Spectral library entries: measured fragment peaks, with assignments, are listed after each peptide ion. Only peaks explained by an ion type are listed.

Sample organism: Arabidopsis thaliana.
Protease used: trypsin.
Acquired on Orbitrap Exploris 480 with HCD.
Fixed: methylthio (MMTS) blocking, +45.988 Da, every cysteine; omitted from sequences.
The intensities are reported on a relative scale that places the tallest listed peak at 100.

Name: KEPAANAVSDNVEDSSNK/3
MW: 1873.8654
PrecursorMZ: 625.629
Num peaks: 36
129.103 55 y1-H2O
147.113 7 y1
169.097 9 b3-H2O^2
203.067 14 SD internal
240.135 25 b2-H2O
258.146 9 b2
261.157 12 y2
306.161 23 b6^2
317.110 22 SDN internal
341.680 28 b7^2
348.189 14 y3
354.178 11 PAAN internal
416.179 7 VSDN internal
425.215 18 PAANA internal
426.235 10 b4
435.221 40 y4
497.273 18 b5
524.284 9 PAANAV internal
550.247 39 y5
594.289 19 b6-NH3
611.315 67 b6
661.281 15 y6-H2O
664.345 6 b7-H2O
665.326 27 b7-NH3
679.291 94 y6
682.354 100 b7
778.358 27 y7
781.421 19 b8
892.403 24 y8
983.485 10 b10
990.404 7 y9-NH3
1007.431 17 y9
1076.450 8 y10-H2O
1077.435 26 y10-NH3
1094.463 75 y10
1097.527 20 b11
Confidence: 99%

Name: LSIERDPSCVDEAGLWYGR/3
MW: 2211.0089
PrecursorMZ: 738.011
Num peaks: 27
159.092 21 immonium W
173.129 14 a2
175.119 14 y1
201.124 19 b2
232.142 15 y2
245.078 19 DE internal
316.114 9 DEA internal
378.177 8 y3-NH3
395.205 25 y3
581.284 75 y4
694.370 25 y5
714.380 16 b6
751.392 100 y6
822.427 63 y7
880.450 10 b8-H2O
898.463 16 b8
933.456 9 y8-H2O
951.473 28 y8
1006.463 10 y17^2
1006.961 20 y17^2 13C
1047.460 43 b9
1049.974 16 y18^2
1050.475 25 y18^2 13C
1066.497 34 y9
1146.534 14 b10
1261.557 16 b11
1518.671 10 b14
Confidence: 99%